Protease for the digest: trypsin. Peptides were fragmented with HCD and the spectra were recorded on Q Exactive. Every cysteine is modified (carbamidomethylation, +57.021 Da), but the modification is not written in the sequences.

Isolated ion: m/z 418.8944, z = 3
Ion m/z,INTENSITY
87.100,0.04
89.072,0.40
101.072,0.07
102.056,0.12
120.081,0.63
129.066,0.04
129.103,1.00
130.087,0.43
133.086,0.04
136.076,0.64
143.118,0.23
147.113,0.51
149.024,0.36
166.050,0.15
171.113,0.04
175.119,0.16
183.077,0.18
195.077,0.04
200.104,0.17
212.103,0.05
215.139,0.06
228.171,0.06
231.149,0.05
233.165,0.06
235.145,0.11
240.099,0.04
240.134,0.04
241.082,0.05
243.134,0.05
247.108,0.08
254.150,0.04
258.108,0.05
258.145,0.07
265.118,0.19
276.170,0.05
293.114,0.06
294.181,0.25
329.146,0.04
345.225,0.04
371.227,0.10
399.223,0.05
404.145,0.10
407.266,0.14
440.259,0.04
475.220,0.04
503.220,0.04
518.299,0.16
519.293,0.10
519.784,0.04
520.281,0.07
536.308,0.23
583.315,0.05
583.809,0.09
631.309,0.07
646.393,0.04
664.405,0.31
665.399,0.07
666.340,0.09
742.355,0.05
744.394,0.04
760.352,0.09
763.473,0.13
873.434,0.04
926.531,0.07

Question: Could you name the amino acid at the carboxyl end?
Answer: It is lysine (K).

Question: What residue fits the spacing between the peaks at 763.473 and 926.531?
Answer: Observed difference: 163.058. Matching residue: tyrosine (Y). Residue mass: 163.063.

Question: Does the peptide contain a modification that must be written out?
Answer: Negative.

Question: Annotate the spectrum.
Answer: 147.11 is y1 +K; 294.18 is y2 +F; 407.27 is y3 +L; 536.31 is y4 +E; 664.41 is y5 +K; 763.47 is y6 +V; 926.53 is y7 +Y; 200.10 is b2 +AQ; 329.15 is b3 +E; 129.10 is y1-18; 130.09 is y1-17; 276.17 is y2-18; 518.30 is y4-18; 646.39 is y5-18; 519.29 is y8-18^2; 519.78 is y8-17^2; 583.32 is y9-18^2; 583.81 is y9-17^2; 183.08 is b2-17; 215.14 is int EL-28; 228.17 is int VK; 240.10 is int QE-18; 240.13 is int KE-18; 243.13 is int EL; 258.11 is int QE; 258.15 is int KE; 265.12 is int EY-28; 293.11 is int EY; 371.23 is int KEL; 520.28 is int EYVK; 101.07 is immonium Q; 102.06 is immonium E; 120.08 is immonium F; 136.08 is immonium Y

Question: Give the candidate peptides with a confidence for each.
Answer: AQEYVKELFK
Estimated confidence: 99%